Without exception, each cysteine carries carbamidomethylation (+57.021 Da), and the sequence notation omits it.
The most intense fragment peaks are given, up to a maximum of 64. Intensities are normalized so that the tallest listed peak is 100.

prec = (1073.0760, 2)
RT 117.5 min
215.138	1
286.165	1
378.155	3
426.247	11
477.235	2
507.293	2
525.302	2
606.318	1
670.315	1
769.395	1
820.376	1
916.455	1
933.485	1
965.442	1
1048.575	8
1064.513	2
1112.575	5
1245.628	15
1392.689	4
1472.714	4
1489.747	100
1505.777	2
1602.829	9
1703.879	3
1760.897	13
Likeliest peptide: TLAVGTLPFPSQFNFVPPGR (confidence 0.90)
Mods: none
Calculated monoisotopic mass: 2144.1419 Da
Precursor error: -2.1 ppm
Intensity explained: 85%
Backbone bonds with an ion: 9 of 19
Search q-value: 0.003
Source protein: Chymase (CMA1, P23946)
Peak assignments: y13 at 1489.747 | y11 at 1245.628 | y16 at 1760.897 | y4 at 426.247 | y14 at 1602.829 | y13-NH3 at 1472.714 | y12 at 1392.689 | y15 at 1703.879 | b6-H2O at 525.302 | y8 at 933.485 | y8-NH3 at 916.455 | y7-NH3 at 769.395 | b2 at 215.138

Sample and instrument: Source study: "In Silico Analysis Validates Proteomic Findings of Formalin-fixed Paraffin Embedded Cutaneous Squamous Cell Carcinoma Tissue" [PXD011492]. The sample was taken from Homo sapiens. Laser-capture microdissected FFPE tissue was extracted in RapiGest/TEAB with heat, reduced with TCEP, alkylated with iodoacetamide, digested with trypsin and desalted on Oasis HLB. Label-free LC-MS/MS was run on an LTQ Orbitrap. The sample: material: skin tissue, formalin-fixed paraffin-embedded, laser-capture microdissected; clinical group: cutaneous squamous cell carcinoma tumor. The protein sample was treated with trypsin for digestion. Run on LTQ Orbitrap.